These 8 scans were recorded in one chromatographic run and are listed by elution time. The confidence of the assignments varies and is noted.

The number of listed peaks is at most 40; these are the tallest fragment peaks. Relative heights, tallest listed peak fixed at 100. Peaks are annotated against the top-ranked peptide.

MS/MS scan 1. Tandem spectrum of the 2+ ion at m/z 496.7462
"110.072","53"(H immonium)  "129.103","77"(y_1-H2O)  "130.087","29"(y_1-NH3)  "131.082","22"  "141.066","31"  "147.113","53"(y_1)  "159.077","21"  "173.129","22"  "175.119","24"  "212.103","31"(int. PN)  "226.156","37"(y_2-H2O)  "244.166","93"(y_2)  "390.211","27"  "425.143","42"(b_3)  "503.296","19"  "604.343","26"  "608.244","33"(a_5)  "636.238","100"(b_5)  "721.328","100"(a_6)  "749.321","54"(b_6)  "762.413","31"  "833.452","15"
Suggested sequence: DDH[Carbamidomethyl]PNLPK
Confidence: toss-up, 45%
Not ruled out: DD[Carbamidomethyl]HPNLPK (long shot, 15%); D[Carbamidomethyl]DHPNLPK (long shot, 10%)
Too few site-determining ions to place the modification firmly.

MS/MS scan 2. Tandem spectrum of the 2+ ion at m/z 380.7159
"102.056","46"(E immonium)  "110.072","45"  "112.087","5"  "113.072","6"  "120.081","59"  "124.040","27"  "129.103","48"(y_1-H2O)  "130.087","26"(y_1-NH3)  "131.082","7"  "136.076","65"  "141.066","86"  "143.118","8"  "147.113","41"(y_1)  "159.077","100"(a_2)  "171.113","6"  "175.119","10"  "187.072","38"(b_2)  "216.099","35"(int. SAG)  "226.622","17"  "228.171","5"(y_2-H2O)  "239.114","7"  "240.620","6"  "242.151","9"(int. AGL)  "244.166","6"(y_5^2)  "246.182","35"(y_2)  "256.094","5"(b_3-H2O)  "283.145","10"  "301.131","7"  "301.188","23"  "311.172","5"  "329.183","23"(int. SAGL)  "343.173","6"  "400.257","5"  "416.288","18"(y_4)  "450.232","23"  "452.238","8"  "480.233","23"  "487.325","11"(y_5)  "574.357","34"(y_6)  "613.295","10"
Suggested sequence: GESAGLVK
Confidence: near certain, 99%
Modifications: none; Calculated mass: 759.4127 Da; Explained intensity: 50%; Bonds covered: 5 of 7; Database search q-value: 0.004

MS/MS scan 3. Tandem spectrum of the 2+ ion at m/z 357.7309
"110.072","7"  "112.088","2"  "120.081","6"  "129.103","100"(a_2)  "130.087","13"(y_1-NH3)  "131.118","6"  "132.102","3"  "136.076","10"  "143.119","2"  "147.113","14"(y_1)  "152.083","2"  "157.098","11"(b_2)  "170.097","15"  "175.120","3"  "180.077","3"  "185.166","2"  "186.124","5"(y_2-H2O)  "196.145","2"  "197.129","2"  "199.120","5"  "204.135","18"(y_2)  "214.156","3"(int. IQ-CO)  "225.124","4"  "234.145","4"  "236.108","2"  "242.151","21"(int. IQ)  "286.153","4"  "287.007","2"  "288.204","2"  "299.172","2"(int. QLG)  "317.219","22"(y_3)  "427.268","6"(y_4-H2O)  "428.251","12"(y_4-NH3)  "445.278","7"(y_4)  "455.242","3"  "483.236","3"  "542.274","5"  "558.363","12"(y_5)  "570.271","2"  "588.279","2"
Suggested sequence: GVIQLGK
Confidence: near certain, 99%
Modifications: none; Calculated mass: 713.4436 Da; Explained intensity: 71%; Bonds covered: 5 of 6; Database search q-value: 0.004

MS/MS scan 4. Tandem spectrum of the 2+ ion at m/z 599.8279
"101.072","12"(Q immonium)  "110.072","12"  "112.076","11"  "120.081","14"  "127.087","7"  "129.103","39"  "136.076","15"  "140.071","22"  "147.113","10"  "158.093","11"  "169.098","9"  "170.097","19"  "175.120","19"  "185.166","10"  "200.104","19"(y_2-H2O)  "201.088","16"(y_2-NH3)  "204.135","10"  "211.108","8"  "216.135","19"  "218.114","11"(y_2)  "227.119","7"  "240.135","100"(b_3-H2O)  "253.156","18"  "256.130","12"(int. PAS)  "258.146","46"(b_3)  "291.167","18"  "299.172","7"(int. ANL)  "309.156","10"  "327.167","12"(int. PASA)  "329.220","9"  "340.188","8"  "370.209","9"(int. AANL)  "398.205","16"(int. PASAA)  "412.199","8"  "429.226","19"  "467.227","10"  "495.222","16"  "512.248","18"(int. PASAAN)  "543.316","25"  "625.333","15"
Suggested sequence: GSLVPASAANLQA
Confidence: toss-up, 60%

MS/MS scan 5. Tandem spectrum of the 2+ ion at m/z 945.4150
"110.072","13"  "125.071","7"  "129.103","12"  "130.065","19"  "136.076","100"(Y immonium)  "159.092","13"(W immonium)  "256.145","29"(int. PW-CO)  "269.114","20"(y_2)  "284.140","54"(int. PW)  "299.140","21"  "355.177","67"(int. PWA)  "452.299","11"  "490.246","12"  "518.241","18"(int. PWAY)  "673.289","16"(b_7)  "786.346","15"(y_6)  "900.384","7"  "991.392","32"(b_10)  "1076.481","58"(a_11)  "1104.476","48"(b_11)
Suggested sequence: SGAGREDSAC[Carbamidomethyl]IPWAYYS
Confidence: very likely, 90%
Modifications: carbamidomethylation on C10; Calculated mass: 1888.8050 Da; Explained intensity: 82%; Bonds covered: 4 of 16; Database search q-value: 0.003

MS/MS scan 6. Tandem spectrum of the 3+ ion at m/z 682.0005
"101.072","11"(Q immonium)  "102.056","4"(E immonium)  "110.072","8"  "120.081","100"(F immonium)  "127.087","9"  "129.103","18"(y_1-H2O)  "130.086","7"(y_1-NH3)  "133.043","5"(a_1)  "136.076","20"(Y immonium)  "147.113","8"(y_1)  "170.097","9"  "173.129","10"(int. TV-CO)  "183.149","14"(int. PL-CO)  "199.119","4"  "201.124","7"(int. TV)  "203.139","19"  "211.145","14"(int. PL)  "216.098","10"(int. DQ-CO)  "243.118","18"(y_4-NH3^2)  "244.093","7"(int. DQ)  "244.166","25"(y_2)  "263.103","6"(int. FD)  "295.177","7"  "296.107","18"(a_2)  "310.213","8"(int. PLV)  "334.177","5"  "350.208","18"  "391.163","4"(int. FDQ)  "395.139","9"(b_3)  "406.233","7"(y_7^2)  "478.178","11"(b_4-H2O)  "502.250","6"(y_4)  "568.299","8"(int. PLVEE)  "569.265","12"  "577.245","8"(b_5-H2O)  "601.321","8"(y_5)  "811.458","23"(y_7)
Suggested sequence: C[Carbamidomethyl]YATVFDQFTPLVEEPK
Confidence: very likely, 90%
Modifications: carbamidomethylation on C1; Calculated mass: 2042.9659 Da; Explained intensity: 81%; Bonds covered: 6 of 16; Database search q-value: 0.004

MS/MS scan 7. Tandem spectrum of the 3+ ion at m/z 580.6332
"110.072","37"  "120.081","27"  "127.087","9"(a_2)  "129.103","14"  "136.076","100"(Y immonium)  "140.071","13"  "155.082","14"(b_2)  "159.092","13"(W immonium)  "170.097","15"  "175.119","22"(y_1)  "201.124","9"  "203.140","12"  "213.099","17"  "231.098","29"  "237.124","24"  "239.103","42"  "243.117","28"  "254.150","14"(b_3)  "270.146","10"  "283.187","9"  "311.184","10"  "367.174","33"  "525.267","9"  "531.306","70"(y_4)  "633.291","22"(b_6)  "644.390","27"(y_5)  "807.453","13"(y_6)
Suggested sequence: PGVYTDVSNYLGWIR
Confidence: near certain, 99%
Modifications: none; Calculated mass: 1738.8679 Da; Explained intensity: 47%; Bonds covered: 7 of 14; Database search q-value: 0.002

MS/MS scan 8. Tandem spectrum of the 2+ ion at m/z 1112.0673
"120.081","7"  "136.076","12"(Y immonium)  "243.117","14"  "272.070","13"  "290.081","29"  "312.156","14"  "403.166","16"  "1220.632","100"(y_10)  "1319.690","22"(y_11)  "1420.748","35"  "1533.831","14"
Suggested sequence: MLPM[Oxidation]KETGVMYSIMVHALR
Confidence: long shot, 20%
Not ruled out: M[Oxidation]LPMKETGVMYSIMVHALR (long shot, 20%); MLP[Oxidation]MKETGVMYSIMVHALR (long shot, 15%)
Too few site-determining ions to place the modification firmly.

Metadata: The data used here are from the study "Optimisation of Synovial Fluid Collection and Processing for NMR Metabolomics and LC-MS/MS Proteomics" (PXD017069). Organism(s): Equus caballus. Methodological study optimising the collection and processing of equine synovial fluid for NMR metabolomics and LC-MS/MS proteomics. The proteomics part tests reproducibility of native synovial fluid digestion versus ProteoMiner bead enrichment, on-bead digestion, and the addition of a Lys-C pre-digestion step before trypsin, with replicate digests. Experimental condition: material: synovial fluid; digestion: Lys-C then trypsin. Digestion enzyme: trypsin. Acquisition instrument: Q Exactive.